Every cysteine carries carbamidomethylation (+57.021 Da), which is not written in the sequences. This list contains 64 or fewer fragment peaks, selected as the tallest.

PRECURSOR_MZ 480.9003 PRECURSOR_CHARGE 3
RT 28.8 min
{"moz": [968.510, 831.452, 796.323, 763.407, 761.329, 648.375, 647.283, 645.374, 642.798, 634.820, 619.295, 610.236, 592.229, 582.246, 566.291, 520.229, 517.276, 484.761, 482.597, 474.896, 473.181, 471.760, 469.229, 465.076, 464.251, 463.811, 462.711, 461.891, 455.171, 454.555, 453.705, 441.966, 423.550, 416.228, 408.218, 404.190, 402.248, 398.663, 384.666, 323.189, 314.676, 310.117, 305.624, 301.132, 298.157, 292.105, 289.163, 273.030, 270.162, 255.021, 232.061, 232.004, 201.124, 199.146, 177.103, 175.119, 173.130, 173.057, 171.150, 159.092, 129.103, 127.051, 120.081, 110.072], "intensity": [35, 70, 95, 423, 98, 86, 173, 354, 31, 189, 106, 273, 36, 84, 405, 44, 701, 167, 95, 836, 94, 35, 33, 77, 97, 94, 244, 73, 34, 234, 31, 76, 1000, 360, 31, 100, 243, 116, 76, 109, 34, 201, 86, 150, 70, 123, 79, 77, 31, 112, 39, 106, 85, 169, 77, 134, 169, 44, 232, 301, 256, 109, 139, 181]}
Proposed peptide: GDHYHWKDLNR
Match confidence: firm, 99%
Modifications: none; Elemental formula: C64H89N21O18; Mass error: +6.7 ppm; Matched intensity: 66%; Cleavages seen: 10 of 10; Source protein: EF-hand domain-containing protein 1 (EFHC1, Q5JVL4); Precursor neutral mass: 1439.679 Da; Residues whose order the peaks leave open: none
Fragment ions: 110.07 [imm H]; 159.09 [imm W]; 173.06 [b2]; 175.12 [y1]; 289.16 [y2]; 292.11 [b3-H2O]; 301.13 [internal HY]; 305.62 [b5²⁺]; 310.12 [b3]; 314.68 [y5-NH3²⁺]; 323.19 [y5²⁺]; 398.66 [b6²⁺]; 402.25 [y3]; 416.23 [y6²⁺]; 423.55 [y9³⁺]; 453.71 [b7-H2O²⁺]; 455.17 [b4-H2O]; 461.89 [y10³⁺]; 462.71 [b7²⁺]; 473.18 [b4]; 474.90 [precursor-H2O³⁺]; 484.76 [y7²⁺]; 517.28 [y4]; 520.23 [b8²⁺]; 566.29 [y8²⁺]; 582.25 [a5]; 592.23 [b5-H2O]; 610.24 [b5]; 634.82 [y9²⁺]; 645.37 [y5]; 796.32 [b6]; 831.45 [y6]; 968.51 [y7]

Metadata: The origin of the sample is Homo sapiens. The digestion used trypsin. The fragmentation method was HCD.